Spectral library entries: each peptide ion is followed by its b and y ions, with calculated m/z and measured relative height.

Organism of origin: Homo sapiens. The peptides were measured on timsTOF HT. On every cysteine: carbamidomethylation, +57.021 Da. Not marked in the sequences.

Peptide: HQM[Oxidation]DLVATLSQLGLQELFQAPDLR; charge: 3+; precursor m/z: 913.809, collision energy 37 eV
-----
288.203[744] = y2
500.283[575] = y4
556.774[877] = b10++
571.320[698] = y5
641.271[481] = b5
677.345[999] = b12++
699.378[886] = y6
705.856[320] = b13++
740.340[490] = b6
750.414[603] = y13++
762.398[877] = b14++
846.447[509] = y7
890.949[679] = b16++
912.424[292] = b8
947.491[547] = b17++
959.531[942] = y8
1088.573[405] = y9
1120.573[368] = b20++
1240.599[584] = b11
-----

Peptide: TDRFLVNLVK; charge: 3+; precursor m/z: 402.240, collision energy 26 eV
-----
373.183[999] = b3
473.308[456] = y4
520.251[324] = b4
572.377[605] = y5
633.336[999] = b5
732.404[491] = b6
846.447[307] = b7
-----

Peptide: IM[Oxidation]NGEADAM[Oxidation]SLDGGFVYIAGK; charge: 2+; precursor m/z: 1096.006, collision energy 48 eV
-----
204.134[107] = y2
261.127[173] = b2
275.171[615] = y3
375.170[105] = b3
388.255[261] = y4
432.191[241] = b4
551.319[999] = y5
561.234[561] = b5
632.271[143] = b6
650.387[205] = y6
747.298[283] = b7
797.456[55] = y7
818.335[98] = b8
854.477[153] = y8
911.499[366] = y9
965.370[250] = b9
1026.526[533] = y10
1052.402[150] = b10
1139.609[135] = y11
1165.486[410] = b11
1226.642[125] = y12
1280.513[128] = b12
1337.535[63] = b13
1373.677[138] = y13
1394.556[100] = b14
1444.714[73] = y14
1541.625[57] = b15
1559.741[115] = y15
1630.778[55] = y16
1640.693[67] = b16
-----

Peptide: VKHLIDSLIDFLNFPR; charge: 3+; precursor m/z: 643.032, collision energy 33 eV
-----
419.240[858] = y3
453.774[841] = b8++
533.283[417] = y4
567.830[999] = b10++
646.367[252] = y5
706.425[873] = b6
793.436[456] = y6
793.457[456] = b7
906.541[425] = b8
908.462[244] = y7
1021.547[330] = y8
-----

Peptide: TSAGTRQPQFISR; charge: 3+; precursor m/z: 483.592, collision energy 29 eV
-----
522.303[205] = y4
574.294[411] = b6
595.325[488] = y10++
630.844[427] = y11++
674.360[999] = y12++
747.415[211] = y6
875.473[211] = y7
-----